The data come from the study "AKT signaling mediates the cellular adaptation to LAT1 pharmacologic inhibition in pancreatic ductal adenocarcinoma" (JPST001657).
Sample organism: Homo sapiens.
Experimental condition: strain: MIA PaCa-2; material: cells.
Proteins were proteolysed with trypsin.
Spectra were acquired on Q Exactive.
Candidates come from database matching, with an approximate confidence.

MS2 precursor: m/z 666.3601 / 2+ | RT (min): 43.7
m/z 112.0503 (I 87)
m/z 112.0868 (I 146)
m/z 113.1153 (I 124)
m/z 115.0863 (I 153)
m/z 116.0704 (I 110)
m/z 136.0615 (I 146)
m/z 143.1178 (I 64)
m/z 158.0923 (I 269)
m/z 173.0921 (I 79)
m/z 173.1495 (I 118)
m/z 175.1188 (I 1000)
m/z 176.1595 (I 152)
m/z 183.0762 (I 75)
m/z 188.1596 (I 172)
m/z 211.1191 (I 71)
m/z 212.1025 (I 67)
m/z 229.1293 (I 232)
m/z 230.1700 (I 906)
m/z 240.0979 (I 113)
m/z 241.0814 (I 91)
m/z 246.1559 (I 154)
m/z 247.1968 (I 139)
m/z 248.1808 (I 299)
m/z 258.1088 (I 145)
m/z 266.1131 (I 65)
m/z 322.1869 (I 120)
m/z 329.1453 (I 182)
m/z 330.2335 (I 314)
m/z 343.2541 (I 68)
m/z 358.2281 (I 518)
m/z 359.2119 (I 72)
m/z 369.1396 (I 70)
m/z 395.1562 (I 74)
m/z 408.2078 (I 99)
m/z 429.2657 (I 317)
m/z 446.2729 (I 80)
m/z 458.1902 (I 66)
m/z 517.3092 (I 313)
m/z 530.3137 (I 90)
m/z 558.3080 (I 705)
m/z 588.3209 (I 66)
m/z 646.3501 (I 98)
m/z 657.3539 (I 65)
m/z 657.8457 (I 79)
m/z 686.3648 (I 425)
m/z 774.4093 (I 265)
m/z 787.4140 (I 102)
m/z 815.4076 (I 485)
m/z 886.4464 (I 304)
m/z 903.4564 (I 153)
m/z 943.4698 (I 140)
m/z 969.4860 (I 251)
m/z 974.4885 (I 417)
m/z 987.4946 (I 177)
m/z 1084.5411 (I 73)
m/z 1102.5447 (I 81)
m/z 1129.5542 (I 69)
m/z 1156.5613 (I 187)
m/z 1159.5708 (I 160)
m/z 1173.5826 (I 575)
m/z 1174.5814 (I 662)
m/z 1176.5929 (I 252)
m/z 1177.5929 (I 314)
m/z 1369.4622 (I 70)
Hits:
#1 [TMT6plex]-QAEQEATVAR (99%)
Chemical formula: C52[13C]4H95N16[15N]O20
Calculated mass: 1330.7044 Da
Backbone bonds with an ion: 9 of 9
Residues the ladder does not order: none
Identified fragments: [(112.0868, "immonium R-NH3"), (158.0923, "y1-NH3"), (173.0921, "internal-AT"), (175.1188, "y1"), (229.1293, "y2-NH3"), (230.1700, "cleaved tag"), (240.0979, "internal-EQ-H2O"), (246.1559, "y2"), (258.1088, "internal-EQ"), (329.1453, "internal-AEQ"), (330.2335, "a1"), (358.2281, "b1"), (429.2657, "b2"), (446.2729, "y4"), (458.1902, "internal-AEQE"), (517.3092, "y5"), (530.3137, "a3"), (558.3080, "b3"), (646.3501, "y6"), (657.3539, "prec-H2O++"), (657.8457, "prec-NH3++"), (686.3648, "b4"), (774.4093, "y7"), (787.4140, "a5"), (815.4076, "b5"), (886.4464, "b6"), (903.4564, "y8"), (969.4860, "b7-H2O"), (974.4885, "y9"), (987.4946, "b7")]